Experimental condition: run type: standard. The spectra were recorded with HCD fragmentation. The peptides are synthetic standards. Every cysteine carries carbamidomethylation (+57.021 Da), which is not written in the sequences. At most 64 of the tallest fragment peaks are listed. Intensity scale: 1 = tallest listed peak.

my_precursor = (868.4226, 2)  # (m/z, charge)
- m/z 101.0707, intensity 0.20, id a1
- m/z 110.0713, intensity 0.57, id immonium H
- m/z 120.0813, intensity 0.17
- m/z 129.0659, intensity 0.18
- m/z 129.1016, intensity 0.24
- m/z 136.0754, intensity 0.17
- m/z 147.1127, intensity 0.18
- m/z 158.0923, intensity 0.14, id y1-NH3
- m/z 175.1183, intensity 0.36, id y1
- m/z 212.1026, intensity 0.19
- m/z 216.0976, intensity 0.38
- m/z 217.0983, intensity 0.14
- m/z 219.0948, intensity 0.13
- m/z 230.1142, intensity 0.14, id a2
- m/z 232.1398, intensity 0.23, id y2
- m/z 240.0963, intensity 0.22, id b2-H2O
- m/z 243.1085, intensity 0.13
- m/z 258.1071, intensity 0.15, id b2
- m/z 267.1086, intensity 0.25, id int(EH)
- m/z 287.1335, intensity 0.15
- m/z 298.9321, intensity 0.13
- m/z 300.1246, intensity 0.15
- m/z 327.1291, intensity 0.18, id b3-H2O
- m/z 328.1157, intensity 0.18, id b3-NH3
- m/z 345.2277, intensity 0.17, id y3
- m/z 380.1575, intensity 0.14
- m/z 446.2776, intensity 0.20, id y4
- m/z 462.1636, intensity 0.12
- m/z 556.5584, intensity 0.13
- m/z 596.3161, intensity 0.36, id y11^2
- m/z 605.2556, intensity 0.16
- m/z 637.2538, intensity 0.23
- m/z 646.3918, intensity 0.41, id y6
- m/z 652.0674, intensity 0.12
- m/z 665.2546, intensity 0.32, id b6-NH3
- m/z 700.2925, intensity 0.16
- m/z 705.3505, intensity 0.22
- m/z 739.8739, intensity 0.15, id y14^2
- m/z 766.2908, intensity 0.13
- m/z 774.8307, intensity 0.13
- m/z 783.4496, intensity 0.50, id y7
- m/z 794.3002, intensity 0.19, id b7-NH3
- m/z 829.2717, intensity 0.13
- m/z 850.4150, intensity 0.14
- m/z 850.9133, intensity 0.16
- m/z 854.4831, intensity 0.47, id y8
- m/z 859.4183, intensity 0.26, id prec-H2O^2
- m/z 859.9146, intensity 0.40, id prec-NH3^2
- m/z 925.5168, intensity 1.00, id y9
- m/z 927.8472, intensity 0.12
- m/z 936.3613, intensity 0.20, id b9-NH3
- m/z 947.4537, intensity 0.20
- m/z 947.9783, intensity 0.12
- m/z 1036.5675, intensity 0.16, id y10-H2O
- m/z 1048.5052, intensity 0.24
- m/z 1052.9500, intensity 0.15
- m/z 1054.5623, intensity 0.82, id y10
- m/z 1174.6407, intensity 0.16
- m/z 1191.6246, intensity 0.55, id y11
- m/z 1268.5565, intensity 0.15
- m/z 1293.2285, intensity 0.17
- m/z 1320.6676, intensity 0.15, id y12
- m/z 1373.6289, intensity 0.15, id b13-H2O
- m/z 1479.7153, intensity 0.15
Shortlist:
- QESAEHEAAHSLTLGR, 0.99
Elemental formula: C71H114N24O27
Bond coverage: 12 of 15
Observed mass: 1734.831 Da
Order taken from the database: Q1-E2, S3-A4, S11-L12